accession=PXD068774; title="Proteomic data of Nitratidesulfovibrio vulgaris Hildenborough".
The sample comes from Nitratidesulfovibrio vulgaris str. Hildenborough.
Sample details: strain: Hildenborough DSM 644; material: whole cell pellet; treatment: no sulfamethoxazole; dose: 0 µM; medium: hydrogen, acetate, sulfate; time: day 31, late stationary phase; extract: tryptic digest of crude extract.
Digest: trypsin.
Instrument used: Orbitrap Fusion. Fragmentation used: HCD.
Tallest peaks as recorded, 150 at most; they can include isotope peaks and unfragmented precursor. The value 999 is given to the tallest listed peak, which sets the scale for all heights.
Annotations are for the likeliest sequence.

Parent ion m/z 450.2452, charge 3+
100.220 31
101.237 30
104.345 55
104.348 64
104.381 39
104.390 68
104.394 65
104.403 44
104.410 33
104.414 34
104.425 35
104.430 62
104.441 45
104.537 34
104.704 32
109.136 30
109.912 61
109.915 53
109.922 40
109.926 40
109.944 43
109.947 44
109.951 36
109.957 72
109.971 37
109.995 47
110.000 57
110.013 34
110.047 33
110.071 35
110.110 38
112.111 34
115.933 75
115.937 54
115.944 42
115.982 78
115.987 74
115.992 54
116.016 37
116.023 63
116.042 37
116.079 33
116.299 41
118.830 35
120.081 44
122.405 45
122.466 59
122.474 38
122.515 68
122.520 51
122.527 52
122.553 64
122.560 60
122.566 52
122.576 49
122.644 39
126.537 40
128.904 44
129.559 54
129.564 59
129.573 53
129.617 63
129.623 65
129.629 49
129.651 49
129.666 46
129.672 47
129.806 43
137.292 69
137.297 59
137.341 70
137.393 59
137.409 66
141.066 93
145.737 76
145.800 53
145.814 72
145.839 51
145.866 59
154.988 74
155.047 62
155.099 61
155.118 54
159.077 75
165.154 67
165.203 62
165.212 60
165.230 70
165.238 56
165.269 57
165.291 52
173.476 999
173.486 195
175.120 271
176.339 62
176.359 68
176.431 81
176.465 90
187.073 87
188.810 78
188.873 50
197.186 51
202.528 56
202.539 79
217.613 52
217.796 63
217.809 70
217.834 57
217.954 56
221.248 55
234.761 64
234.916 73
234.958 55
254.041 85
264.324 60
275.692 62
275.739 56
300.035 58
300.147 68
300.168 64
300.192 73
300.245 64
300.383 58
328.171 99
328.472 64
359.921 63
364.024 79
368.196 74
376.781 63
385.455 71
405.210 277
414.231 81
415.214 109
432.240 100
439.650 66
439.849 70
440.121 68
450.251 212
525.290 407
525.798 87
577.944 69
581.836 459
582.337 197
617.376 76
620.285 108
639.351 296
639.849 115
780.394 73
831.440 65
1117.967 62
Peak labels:
120.081,immonium F
159.077,a_2
175.120,y_1
187.073,b_2
405.210,y_3
450.251,prec+++
525.290,y_8++
581.836,y_9++
582.337,y_9++ iso1
639.351,y_10++
639.849,y_10++ iso1
780.394,y_6
831.440,b_7
Interpretation: ADILRDFITER, firm, 99%
Modified residues: none
Elemental formula: C59H97N17O19
Error: -0.7 ppm
Intensity explained: 22%
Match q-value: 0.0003
Source protein: Small ribosomal subunit protein bS18 (rpsR, Q72DH2)
Position in protein: 29-39
Organism: Nitratidesulfovibrio vulgaris
Precursor neutral mass: 1347.714 Da
Order taken from the database: L4-R5, D6-F7, T9-E10